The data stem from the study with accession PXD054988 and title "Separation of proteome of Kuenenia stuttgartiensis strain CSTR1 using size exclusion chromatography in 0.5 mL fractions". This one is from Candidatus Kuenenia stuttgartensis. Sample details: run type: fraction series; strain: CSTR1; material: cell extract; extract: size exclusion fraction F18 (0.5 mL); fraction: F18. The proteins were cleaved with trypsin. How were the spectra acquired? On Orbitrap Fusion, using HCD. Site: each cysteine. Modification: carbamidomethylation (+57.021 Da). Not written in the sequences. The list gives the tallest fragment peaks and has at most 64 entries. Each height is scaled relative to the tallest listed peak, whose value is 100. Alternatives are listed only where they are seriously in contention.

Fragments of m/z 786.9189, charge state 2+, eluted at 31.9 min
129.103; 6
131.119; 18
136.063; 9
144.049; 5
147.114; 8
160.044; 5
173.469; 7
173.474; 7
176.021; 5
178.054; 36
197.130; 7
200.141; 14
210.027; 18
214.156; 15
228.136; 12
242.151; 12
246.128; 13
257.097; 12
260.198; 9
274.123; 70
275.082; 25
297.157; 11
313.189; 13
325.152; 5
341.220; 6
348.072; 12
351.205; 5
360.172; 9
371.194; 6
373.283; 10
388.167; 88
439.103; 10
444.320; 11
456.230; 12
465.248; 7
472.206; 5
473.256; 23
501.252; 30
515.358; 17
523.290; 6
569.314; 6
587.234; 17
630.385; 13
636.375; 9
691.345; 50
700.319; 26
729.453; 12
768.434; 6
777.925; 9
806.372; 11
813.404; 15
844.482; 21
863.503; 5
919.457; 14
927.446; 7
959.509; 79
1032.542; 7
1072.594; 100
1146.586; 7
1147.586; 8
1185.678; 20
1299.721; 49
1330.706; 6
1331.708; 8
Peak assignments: y10 at 1072.594; b3 at 388.167; y9 at 959.509; b2 at 274.123; y12 at 1299.721; b4 at 501.252; int(CN) at 275.082; a4 at 473.256; y8 at 844.482; y11 at 1185.678; y5 at 515.358; int(NI-CO) at 200.141; y6 at 630.385; a2 at 246.128; y7 at 729.453; int(NI) at 228.136; y4 at 444.320; y3 at 373.283; p-H2O(2+) at 777.925; y2 at 260.198; a3 at 360.172; y1 at 147.114; y1-H2O at 129.103; int(NII) at 341.220; int(DAAL) at 371.194
Matches: {"ICNIIDDVDAALIK": 0.99}
Mods: only the fixed ones | Calculated mass: 1571.8229 Da | Error: +0.2 ppm | From protein: Segregation and condensation protein B (scpB, Q1Q5Y6) | Protein positions: 27-40 | Order taken from the database: I1-C2